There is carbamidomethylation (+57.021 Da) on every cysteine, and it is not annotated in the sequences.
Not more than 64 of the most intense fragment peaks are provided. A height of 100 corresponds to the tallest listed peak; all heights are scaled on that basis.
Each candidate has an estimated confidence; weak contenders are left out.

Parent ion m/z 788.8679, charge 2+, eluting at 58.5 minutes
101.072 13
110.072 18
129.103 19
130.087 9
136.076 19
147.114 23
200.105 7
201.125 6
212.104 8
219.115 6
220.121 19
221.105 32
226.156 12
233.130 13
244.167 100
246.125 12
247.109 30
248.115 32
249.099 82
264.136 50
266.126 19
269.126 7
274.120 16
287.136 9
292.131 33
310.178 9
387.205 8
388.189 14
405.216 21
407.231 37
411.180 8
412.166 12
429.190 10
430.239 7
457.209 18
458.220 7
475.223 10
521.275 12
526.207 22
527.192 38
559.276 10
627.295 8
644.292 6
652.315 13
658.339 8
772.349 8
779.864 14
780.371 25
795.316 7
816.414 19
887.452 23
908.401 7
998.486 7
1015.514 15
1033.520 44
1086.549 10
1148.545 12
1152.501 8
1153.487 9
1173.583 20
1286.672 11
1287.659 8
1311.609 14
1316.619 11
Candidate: QHYDPNGIMNPYK
Probability: 0.99
Modifications: none
Chemical formula: C70H101N19O21S
Theoretical neutral mass: 1575.7140 Da
Backbone bonds with an ion: 8 of 12
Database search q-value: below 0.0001
Source protein: D-2-hydroxyglutarate dehydrogenase, mitochondrial (AIP2, A0A1D8PJK5)
Location: 513-525
Fragment ions: y(1) at 147.114, y(2) at 310.178, y(3) at 407.231, y(4) at 521.275, y(5) at 652.315, y(9) at 1033.520, y(10) at 1148.545, y(11) at 1311.609, b(2) at 266.126, b(3) at 429.190, y(1)-H2O at 129.103, y(1)-NH3 at 130.087, b(2)-H2O at 248.115, b(2)-NH3 at 249.099, b(3)-H2O at 411.180, b(3)-NH3 at 412.166, b(4)-H2O at 526.207, b(4)-NH3 at 527.192, b(7)-NH3 at 795.316, b(8)-NH3 at 908.401, b(10)-H2O at 1152.501, b(10)-NH3 at 1153.487, a(1) at 101.072, precursor-H2O++ at 779.864, int. PN at 212.104, int. PNG at 269.126, int. PNGIMN at 627.295, imm. H at 110.072, imm. Y at 136.076, precursor-H2O++ isotope at 780.371
Another precursor seems to contribute: QYLSAQASAVEADPK, 2+, precursor 789.40. Ions: y(2) at 244.167, b(2) at 292.131, b(3) at 405.216, y(5) at 559.276, y(6) at 658.339, y(8) at 816.414, y(9) at 887.452, y(10) at 1015.514, y(11) at 1086.549, y(12) at 1173.583, y(13) at 1286.672

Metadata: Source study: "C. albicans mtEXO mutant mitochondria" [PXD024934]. Material from Candida albicans was analysed. Sample details: material: isolated mitochondria; extract: FASP trypsin digest. Proteins were subjected to digestion with trypsin. How were the spectra acquired? On LTQ Orbitrap Elite, using HCD.